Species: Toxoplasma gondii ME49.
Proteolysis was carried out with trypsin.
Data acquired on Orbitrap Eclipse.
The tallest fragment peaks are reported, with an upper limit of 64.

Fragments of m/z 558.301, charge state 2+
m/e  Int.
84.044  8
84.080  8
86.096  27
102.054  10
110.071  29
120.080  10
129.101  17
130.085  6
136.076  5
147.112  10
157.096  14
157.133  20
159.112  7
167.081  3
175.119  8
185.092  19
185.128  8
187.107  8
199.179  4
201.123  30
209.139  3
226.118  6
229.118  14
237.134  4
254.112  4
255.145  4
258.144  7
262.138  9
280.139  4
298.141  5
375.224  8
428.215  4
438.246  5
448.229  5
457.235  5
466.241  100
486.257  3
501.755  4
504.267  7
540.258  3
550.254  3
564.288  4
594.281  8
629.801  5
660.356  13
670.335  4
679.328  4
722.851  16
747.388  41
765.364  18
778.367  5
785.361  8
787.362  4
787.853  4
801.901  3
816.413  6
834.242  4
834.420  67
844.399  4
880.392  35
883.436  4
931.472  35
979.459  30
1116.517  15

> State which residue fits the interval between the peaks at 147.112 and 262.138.
The two peaks differ by 115.026; this matches aspartate (D), residue mass 115.027.

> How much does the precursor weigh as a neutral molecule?
Mass (neutral) 1114.587 Da, computed as (m/z − 1.00728) × 2.

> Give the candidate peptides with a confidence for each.
1. LAPSSGVEIDK (99%)

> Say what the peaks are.
147.112 y_1, 262.138 y_2, 375.224 y_3, 504.267 y_4, 660.356 y_6, 747.388 y_7, 834.420 y_8, 931.472 y_9, 466.241 y_9^2+, 501.755 y_10^2+, 185.128 b_2, 129.101 y_1-18, 130.085 y_1-17, 486.257 y_4-18, 816.413 y_8-18, 457.235 y_9-18^2+, 157.133 a_2, 157.096 int GV, 167.081 int PS-18, 185.092 int PS, 201.123 int VE-28, 229.118 int VE, 428.215 int PSSGV, 84.044 Imm-E-18, 84.080 Imm-K-17, 86.096 Imm-L/I, 102.054 Imm-E

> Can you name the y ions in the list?
y1, y2, y3, y4, y6, y7, y8, y9 and y10.